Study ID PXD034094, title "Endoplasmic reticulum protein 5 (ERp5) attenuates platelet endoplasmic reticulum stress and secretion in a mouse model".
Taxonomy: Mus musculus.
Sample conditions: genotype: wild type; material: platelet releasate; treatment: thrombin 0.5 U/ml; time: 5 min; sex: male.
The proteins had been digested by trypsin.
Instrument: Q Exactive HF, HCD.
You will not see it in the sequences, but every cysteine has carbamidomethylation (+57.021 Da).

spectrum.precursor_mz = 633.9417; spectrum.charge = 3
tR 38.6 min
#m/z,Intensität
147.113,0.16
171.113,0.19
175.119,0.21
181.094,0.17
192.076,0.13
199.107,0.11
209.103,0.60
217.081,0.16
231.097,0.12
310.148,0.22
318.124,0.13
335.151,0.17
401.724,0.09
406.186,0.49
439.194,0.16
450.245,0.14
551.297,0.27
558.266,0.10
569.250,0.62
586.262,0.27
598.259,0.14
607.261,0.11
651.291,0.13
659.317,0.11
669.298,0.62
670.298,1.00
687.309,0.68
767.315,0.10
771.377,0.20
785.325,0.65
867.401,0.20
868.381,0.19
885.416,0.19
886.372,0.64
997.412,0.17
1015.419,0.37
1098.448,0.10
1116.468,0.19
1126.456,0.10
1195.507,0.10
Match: AHTEFTPTETDTYACR
Certainty: 0.99
PTMs: only the fixed ones
Elemental formula: C80H118N22O30S
Monoisotopic mass: 1898.8105 Da
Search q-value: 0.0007
Specificity: one end was not made by the enzyme
Residues the ladder does not order: A1-H2
What each peak is: 670.30 y5; 687.31 b6; 785.33 y6; 886.37 y7; 569.25 y4; 669.30 b6-H2O; 209.10 b2; 406.19 y3; 1015.42 y8; 586.26 b5; 310.15 b3; 175.12 y1; 867.40 b8-H2O; 1116.47 y9; 171.11 int TP-CO; 885.42 b8; 335.15 y2; 997.41 y8-H2O; 439.19 b4; 217.08 int TD; 598.26 y10-H2O^2+; 318.12 y2-NH3; 231.10 int TE; 199.11 int TP; 659.32 a6; 607.26 y10^2+; 558.27 a5; 1195.51 y10-H2O; 1098.45 y9-H2O; 767.32 y6-H2O